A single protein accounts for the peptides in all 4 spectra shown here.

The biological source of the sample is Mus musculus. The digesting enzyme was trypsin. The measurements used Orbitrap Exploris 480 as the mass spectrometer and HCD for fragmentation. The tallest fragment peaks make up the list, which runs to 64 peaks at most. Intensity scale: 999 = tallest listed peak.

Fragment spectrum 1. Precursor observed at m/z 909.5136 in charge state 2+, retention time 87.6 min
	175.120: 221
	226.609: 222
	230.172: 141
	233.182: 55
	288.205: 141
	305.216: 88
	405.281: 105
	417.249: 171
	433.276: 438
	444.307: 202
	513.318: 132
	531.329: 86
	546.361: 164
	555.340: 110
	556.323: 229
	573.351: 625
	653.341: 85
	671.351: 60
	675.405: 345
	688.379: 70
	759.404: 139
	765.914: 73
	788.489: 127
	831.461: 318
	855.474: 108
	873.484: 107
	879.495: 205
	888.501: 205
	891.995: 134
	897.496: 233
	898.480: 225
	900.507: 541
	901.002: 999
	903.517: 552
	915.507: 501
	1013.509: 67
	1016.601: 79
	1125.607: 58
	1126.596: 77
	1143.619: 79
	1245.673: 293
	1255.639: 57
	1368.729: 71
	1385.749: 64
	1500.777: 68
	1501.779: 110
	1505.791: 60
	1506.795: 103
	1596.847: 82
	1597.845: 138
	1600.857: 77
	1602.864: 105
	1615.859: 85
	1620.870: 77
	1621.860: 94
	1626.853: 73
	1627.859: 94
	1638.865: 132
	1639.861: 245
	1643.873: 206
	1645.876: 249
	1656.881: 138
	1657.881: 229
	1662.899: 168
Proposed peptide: [+304.2071]-QLELDLNDERLR
Confidence: 99%
Peak identities:
	175.120: 221 y1
	226.609: 222 unassigned
	230.172: 141 unassigned
	233.182: 55 unassigned
	288.205: 141 y2
	305.216: 88 cleaved tag
	405.281: 105 a1
	417.249: 171 unassigned
	433.276: 438 b1
	444.307: 202 y3
	513.318: 132 unassigned
	531.329: 86 unassigned
	546.361: 164 b2
	555.340: 110 y4-H2O
	556.323: 229 y4-NH3
	573.351: 625 y4
	653.341: 85 unassigned
	671.351: 60 y5-NH3
	675.405: 345 b3
	688.379: 70 y5
	759.404: 139 unassigned
	765.914: 73 b10 2+
	788.489: 127 b4
	831.461: 318 unassigned
	855.474: 108 unassigned
	873.484: 107 unassigned
	879.495: 205 unassigned
	888.501: 205 unassigned
	891.995: 134 unassigned
	897.496: 233 y7-H2O
	898.480: 225 y7-NH3
	900.507: 541 precursor-H2O 2+
	901.002: 999 precursor-NH3 2+
	903.517: 552 b5
	915.507: 501 y7
	1013.509: 67 y8-NH3
	1016.601: 79 b6
	1125.607: 58 y9-H2O
	1126.596: 77 y9-NH3
	1143.619: 79 y9
	1245.673: 293 b8
	1255.639: 57 y10-NH3
	1368.729: 71 y11-NH3
	1385.749: 64 y11
	1500.777: 68 unassigned
	1501.779: 110 unassigned
	1505.791: 60 unassigned
	1506.795: 103 unassigned
	1596.847: 82 unassigned
	1597.845: 138 unassigned
	1600.857: 77 unassigned
	1602.864: 105 unassigned
	1615.859: 85 unassigned
	1620.870: 77 unassigned
	1621.860: 94 unassigned
	1626.853: 73 unassigned
	1627.859: 94 unassigned
	1638.865: 132 unassigned
	1639.861: 245 unassigned
	1643.873: 206 unassigned
	1645.876: 249 unassigned
	1656.881: 138 unassigned
	1657.881: 229 unassigned
	1662.899: 168 unassigned

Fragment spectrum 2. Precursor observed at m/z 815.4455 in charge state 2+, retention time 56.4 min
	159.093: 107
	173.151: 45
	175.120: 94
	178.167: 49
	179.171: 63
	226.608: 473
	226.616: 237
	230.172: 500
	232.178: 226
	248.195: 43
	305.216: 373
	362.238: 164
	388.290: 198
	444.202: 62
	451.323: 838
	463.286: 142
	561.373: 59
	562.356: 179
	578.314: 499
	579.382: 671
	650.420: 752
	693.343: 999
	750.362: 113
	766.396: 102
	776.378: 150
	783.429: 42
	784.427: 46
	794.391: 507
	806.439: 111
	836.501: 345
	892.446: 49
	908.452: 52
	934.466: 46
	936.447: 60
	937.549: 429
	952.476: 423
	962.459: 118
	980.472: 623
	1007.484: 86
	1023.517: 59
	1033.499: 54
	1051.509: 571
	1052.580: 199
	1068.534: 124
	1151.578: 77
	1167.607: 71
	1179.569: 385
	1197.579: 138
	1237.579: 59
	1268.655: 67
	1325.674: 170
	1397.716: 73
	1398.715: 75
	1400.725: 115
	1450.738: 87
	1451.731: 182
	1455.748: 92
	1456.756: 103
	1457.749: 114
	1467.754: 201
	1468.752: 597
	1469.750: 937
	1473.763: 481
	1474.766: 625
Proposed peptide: [+304.2071]-GTDDTWAQK[+304.2071]
Confidence: 99%
Peak identities:
	159.093: 107 W immonium
	173.151: 45 unassigned
	175.120: 94 unassigned
	178.167: 49 unassigned
	179.171: 63 unassigned
	226.608: 473 unassigned
	226.616: 237 unassigned
	230.172: 500 unassigned
	232.178: 226 unassigned
	248.195: 43 unassigned
	305.216: 373 cleaved tag
	362.238: 164 b1
	388.290: 198 unassigned
	444.202: 62 unassigned
	451.323: 838 y1
	463.286: 142 b2
	561.373: 59 y2-H2O
	562.356: 179 y2-NH3
	578.314: 499 b3
	579.382: 671 y2
	650.420: 752 y3
	693.343: 999 b4
	750.362: 113 unassigned
	766.396: 102 a5
	776.378: 150 b5-H2O
	783.429: 42 unassigned
	784.427: 46 unassigned
	794.391: 507 b5
	806.439: 111 precursor-H2O 2+
	836.501: 345 y4
	892.446: 49 unassigned
	908.452: 52 unassigned
	934.466: 46 unassigned
	936.447: 60 unassigned
	937.549: 429 y5
	952.476: 423 a6
	962.459: 118 b6-H2O
	980.472: 623 b6
	1007.484: 86 unassigned
	1023.517: 59 a7
	1033.499: 54 b7-H2O
	1051.509: 571 b7
	1052.580: 199 y6
	1068.534: 124 unassigned
	1151.578: 77 a8
	1167.607: 71 y7
	1179.569: 385 b8
	1197.579: 138 unassigned
	1237.579: 59 unassigned
	1268.655: 67 y8
	1325.674: 170 unassigned
	1397.716: 73 unassigned
	1398.715: 75 unassigned
	1400.725: 115 unassigned
	1450.738: 87 unassigned
	1451.731: 182 unassigned
	1455.748: 92 unassigned
	1456.756: 103 unassigned
	1457.749: 114 unassigned
	1467.754: 201 unassigned
	1468.752: 597 unassigned
	1469.750: 937 unassigned
	1473.763: 481 unassigned
	1474.766: 625 unassigned

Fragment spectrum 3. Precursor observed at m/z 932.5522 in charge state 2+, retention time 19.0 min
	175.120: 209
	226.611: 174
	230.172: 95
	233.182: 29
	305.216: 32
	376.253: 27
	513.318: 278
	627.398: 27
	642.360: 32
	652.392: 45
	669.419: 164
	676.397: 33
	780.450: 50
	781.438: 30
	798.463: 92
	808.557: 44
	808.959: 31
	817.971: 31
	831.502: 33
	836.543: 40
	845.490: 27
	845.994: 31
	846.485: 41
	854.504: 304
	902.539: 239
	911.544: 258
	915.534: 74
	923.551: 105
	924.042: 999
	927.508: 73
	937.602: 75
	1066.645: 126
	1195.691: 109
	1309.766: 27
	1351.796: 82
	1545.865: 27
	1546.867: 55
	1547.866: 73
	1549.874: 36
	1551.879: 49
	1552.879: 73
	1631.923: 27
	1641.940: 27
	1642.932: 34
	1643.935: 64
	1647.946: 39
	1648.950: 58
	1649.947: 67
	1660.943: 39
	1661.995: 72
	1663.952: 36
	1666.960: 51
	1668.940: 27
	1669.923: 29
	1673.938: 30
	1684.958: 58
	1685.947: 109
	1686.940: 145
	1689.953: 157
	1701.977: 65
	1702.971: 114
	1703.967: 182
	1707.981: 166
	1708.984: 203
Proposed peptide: [+304.2071]-AK[+304.2071]EEERPQIR
Confidence: 99%
Peak identities:
	175.120: 209 y1
	226.611: 174 unassigned
	230.172: 95 unassigned
	233.182: 29 unassigned
	305.216: 32 cleaved tag
	376.253: 27 b1
	513.318: 278 y4
	627.398: 27 unassigned
	642.360: 32 unassigned
	652.392: 45 y5-NH3
	669.419: 164 y5
	676.397: 33 b6 2+
	780.450: 50 y6-H2O
	781.438: 30 y6-NH3
	798.463: 92 y6
	808.557: 44 b2
	808.959: 31 unassigned
	817.971: 31 unassigned
	831.502: 33 unassigned
	836.543: 40 unassigned
	845.490: 27 b9 2+
	845.994: 31 b9 2+ 13C
	846.485: 41 unassigned
	854.504: 304 unassigned
	902.539: 239 unassigned
	911.544: 258 unassigned
	915.534: 74 unassigned
	923.551: 105 precursor-H2O 2+
	924.042: 999 precursor-NH3 2+
	927.508: 73 y7
	937.602: 75 b3
	1066.645: 126 b4
	1195.691: 109 b5
	1309.766: 27 unassigned
	1351.796: 82 b6
	1545.865: 27 unassigned
	1546.867: 55 unassigned
	1547.866: 73 unassigned
	1549.874: 36 unassigned
	1551.879: 49 unassigned
	1552.879: 73 unassigned
	1631.923: 27 unassigned
	1641.940: 27 unassigned
	1642.932: 34 unassigned
	1643.935: 64 unassigned
	1647.946: 39 unassigned
	1648.950: 58 unassigned
	1649.947: 67 unassigned
	1660.943: 39 unassigned
	1661.995: 72 unassigned
	1663.952: 36 unassigned
	1666.960: 51 unassigned
	1668.940: 27 unassigned
	1669.923: 29 unassigned
	1673.938: 30 unassigned
	1684.958: 58 unassigned
	1685.947: 109 unassigned
	1686.940: 145 unassigned
	1689.953: 157 unassigned
	1701.977: 65 unassigned
	1702.971: 114 unassigned
	1703.967: 182 unassigned
	1707.981: 166 unassigned
	1708.984: 203 unassigned

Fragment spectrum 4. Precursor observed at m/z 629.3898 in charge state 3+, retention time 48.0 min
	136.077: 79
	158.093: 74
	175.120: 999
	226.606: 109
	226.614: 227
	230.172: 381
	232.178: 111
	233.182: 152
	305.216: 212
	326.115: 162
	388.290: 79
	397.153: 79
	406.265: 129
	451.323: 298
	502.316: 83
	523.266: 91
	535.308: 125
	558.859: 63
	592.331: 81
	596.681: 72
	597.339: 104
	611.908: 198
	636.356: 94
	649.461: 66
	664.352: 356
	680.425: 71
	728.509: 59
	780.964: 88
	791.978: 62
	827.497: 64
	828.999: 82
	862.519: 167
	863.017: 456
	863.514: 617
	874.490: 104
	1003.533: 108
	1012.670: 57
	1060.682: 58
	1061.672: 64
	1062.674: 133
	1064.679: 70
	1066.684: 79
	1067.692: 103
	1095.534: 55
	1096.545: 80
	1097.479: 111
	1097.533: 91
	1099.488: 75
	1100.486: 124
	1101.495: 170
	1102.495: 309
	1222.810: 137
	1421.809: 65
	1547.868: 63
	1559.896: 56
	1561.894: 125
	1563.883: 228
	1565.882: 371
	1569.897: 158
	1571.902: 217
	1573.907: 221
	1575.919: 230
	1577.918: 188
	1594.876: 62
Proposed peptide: [+304.2071]-TEEPIEK[+304.2071]K[+304.2071]
Confidence: 99%
Peak identities:
	136.077: 79 unassigned
	158.093: 74 unassigned
	175.120: 999 unassigned
	226.606: 109 unassigned
	226.614: 227 unassigned
	230.172: 381 unassigned
	232.178: 111 unassigned
	233.182: 152 unassigned
	305.216: 212 cleaved tag
	326.115: 162 unassigned
	388.290: 79 unassigned
	397.153: 79 unassigned
	406.265: 129 b1
	451.323: 298 y1
	502.316: 83 unassigned
	523.266: 91 unassigned
	535.308: 125 b2
	558.859: 63 unassigned
	592.331: 81 unassigned
	596.681: 72 unassigned
	597.339: 104 unassigned
	611.908: 198 y5 2+
	636.356: 94 a3
	649.461: 66 unassigned
	664.352: 356 b3
	680.425: 71 unassigned
	728.509: 59 unassigned
	780.964: 88 unassigned
	791.978: 62 unassigned
	827.497: 64 unassigned
	828.999: 82 unassigned
	862.519: 167 unassigned
	863.017: 456 unassigned
	863.514: 617 unassigned
	874.490: 104 b5
	1003.533: 108 b6
	1012.670: 57 y3
	1060.682: 58 unassigned
	1061.672: 64 unassigned
	1062.674: 133 unassigned
	1064.679: 70 unassigned
	1066.684: 79 unassigned
	1067.692: 103 unassigned
	1095.534: 55 unassigned
	1096.545: 80 unassigned
	1097.479: 111 unassigned
	1097.533: 91 unassigned
	1099.488: 75 unassigned
	1100.486: 124 unassigned
	1101.495: 170 unassigned
	1102.495: 309 unassigned
	1222.810: 137 y5
	1421.809: 65 unassigned
	1547.868: 63 unassigned
	1559.896: 56 unassigned
	1561.894: 125 unassigned
	1563.883: 228 unassigned
	1565.882: 371 unassigned
	1569.897: 158 unassigned
	1571.902: 217 unassigned
	1573.907: 221 unassigned
	1575.919: 230 unassigned
	1577.918: 188 unassigned
	1594.876: 62 unassigned

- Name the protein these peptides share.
  Unconventional myosin-Va (Myo5a, Q99104).